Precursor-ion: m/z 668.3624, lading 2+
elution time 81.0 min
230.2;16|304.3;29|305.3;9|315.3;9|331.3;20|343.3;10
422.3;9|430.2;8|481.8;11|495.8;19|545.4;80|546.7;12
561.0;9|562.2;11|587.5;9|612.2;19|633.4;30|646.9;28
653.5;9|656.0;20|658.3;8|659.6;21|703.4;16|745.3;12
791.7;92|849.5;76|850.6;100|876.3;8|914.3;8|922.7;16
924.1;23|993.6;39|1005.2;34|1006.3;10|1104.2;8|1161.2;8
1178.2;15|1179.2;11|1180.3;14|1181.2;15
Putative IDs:
1) [TMT6plex]-ISDISMEVGR, confident, 99%
Modifications: a TMT 6/10/11-plex tag on the N-terminus
Chemical formula: C53[13C]4H99N14[15N]O19S
Intensity explained: 34%
Bond coverage: 7 of 9
Precursor neutral mass: 1334.710 Da
Identified fragments: y3 (331.3), y7 (791.7), y9 (993.6), b1 (343.3), b2 (430.2), b3 (545.4), b4 (658.3), b5 (745.3), b6 (876.3), a1 (315.3), parent-H2O++ (659.6)

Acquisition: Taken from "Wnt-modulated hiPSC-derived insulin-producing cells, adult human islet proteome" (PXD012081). Taxonomy: Homo sapiens. Sample conditions: run type: fraction series; material: hiPSC-derived pancreatic endocrine cells and adult pancreatic islets (mixed in TMT pool); extract: basic pH reversed-phase peptide fraction. For digestion, trypsin was used. These are CID spectra acquired on Orbitrap Fusion. Fragment tolerance: 0.5 m/z.